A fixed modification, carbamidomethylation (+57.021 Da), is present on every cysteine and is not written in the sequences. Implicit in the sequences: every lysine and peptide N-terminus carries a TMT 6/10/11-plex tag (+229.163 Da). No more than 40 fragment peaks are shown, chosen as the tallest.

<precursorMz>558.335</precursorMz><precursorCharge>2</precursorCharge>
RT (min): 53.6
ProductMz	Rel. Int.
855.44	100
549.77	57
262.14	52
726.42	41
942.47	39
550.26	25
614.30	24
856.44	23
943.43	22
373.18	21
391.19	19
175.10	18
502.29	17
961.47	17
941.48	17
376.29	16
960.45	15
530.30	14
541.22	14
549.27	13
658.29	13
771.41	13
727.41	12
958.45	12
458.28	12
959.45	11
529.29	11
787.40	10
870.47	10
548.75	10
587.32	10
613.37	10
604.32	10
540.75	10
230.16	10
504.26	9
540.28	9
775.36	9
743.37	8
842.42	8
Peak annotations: 549.77 -> p-H2O++; 175.10 -> y1; 941.48 -> b7; 658.29 -> b4 or y6; 771.41 -> b5; 458.28 -> b2 or y4; 529.29 -> y5; 787.40 -> y7; 870.47 -> b6; 587.32 -> b3; 743.37 -> a5; 842.42 -> a6
Top hit: VEEAIVAR - 65% or VEEALVAR - 30%
These differ only by I and L, which have the same mass.

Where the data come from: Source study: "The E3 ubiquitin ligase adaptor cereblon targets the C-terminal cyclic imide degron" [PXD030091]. Organisms in this study: Homo sapiens and Bos taurus. Recorded for this sample: strain: HEK293T; material: cells. The protease used was trypsin. The measurements used Orbitrap Fusion Lumos as the mass spectrometer and CID for fragmentation. MS2 resolution: low (0.5 m/z tolerance).